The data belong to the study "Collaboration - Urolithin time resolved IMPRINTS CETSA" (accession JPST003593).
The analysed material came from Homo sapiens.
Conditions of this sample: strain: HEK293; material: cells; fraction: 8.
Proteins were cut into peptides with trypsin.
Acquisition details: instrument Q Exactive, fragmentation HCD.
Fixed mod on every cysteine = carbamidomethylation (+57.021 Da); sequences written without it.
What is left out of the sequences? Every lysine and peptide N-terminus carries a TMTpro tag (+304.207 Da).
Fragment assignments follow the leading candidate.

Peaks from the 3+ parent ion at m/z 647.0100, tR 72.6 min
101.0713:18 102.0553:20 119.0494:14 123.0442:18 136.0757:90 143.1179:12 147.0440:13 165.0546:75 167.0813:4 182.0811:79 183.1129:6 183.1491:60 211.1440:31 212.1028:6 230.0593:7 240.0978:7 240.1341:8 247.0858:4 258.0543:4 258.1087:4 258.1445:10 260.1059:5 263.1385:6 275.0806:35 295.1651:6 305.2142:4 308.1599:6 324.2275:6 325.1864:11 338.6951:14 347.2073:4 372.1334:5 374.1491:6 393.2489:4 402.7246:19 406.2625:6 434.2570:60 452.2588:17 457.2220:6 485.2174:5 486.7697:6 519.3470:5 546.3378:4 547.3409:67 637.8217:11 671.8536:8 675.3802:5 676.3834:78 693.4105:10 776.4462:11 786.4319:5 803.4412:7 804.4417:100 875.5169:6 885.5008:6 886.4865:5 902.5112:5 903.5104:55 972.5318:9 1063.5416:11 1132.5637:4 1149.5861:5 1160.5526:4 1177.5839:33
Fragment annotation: immonium Q 101.0713 | immonium E 102.0553 | immonium Y 136.0757 | y1 182.0811 | internal-PI-28 183.1491 | internal-PI 211.1440 | internal-NP 212.1028 | internal-EQ-18 240.0978 | internal-ISG-18 240.1341 | internal-CN-28 247.0858 | internal-EQ 258.1087 | internal-ISG 258.1445 | internal-VC 260.1059 | internal-CN 275.0806 | y2 295.1651 | cleaved tag 305.2142 | internal-PII 324.2275 | internal-NPI 325.1864 | internal-CNP 372.1334 | internal-VCN 374.1491 | a1 406.2625 | b1 434.2570 | internal-CNPI 485.2174 | a2 519.3470 | b2 547.3409 | b3 676.3834 | a4 776.4462 | b4-18 786.4319 | b4 804.4417 | a5 875.5169 | b5-18 885.5008 | b5-17 886.4865 | b5 903.5104 | b6 1063.5416 | a7 1149.5861 | b7-17 1160.5526 | b7 1177.5839
Peptide: ELEQVCNPIISGLY
Estimated confidence: firm, 99%
Modifications: only the fixed ones
Chemical formula: C80[13C]7H140N18[15N]2O27S
Explained intensity: 75%
Bonds covered: 9 of 13
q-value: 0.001
Source protein: Heat shock 70 kDa protein 1A (HSPA1A, P0DMV8)
Position in protein: 598-611
Organism: Homo sapiens
Termini: one end was not made by the enzyme
Residues the ladder does not order: P8-G12